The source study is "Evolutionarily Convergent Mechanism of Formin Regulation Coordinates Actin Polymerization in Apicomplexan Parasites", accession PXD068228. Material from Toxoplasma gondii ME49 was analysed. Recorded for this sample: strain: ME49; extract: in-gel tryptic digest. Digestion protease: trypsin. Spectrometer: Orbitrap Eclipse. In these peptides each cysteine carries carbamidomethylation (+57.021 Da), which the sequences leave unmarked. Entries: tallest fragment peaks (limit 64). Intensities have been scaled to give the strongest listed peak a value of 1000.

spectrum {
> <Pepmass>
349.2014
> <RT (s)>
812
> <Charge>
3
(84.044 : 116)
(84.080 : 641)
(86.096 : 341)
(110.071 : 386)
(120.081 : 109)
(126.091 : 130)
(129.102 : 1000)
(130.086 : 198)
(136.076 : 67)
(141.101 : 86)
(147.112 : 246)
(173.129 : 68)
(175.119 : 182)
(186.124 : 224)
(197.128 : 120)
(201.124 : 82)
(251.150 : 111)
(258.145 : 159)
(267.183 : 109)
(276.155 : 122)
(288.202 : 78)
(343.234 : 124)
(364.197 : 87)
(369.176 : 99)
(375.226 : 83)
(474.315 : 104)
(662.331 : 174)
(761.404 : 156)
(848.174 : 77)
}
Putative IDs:
1) VGKVDATVEK 90%
PTMs: none; Elemental formula: C45H80N12O16; Monoisotopic mass: 1044.5815 Da; Precursor mass error: +0.8 ppm; Bonds covered: 5 of 9; Residues whose order the peaks leave open: V1-K3, D5-T7
Ions assigned: immonium E-H2O = 84.044, immonium K-NH3 = 84.080, a2+ = 129.102, y1-NH3+ = 130.086, y1+ = 147.112, TV-CO internal = 173.129, GK internal = 186.124, TV internal = 201.124, y2-H2O+ = 258.145, b3-H2O+ = 267.183, y2+ = 276.155, y3+ = 375.226, y6+ = 662.331, y7+ = 761.404